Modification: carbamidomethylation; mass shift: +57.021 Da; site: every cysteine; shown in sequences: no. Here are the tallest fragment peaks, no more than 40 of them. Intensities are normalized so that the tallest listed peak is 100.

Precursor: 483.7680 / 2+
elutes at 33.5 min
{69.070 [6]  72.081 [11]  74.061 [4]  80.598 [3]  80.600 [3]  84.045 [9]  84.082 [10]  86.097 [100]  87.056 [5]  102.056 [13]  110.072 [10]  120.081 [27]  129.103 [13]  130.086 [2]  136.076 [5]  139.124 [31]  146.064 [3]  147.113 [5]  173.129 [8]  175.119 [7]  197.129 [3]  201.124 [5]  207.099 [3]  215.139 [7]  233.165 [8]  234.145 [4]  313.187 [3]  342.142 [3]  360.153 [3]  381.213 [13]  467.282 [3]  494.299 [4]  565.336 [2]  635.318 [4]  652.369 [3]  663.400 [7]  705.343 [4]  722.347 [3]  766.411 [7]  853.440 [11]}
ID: ISNSAIFSK - 99%
Mods: none | Chemical formula: C43H71N11O14 | Precursor error: +3.4 ppm | Share of listed intensity explained: 60% | From protein: mannose-1-phosphate guanylyltransferase (A0A3Q0KBC3) | Location: 288-296
Peaks accounted for: immonium L/I at 86.097; immonium F at 120.081; y1-H2O at 129.103; y3 at 381.213; y8 at 853.440; immonium K-NH3 at 84.082; a2 at 173.129; y7 at 766.411; immonium N at 87.056; y1 at 147.113; b2 at 201.124; y2 at 234.145; y4 at 494.299; int(SNSA) at 360.153; y6 at 652.369; y1-NH3 at 130.086; y5 at 565.336

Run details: The sample under study is from Schistosoma mansoni. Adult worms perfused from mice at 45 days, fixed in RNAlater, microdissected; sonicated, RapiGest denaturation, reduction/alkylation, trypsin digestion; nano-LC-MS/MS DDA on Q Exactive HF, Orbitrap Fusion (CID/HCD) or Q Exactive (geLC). The sample: material: esophageal fragment; time: adult, 45 days after mouse infection. Peptides were generated by digestion with trypsin.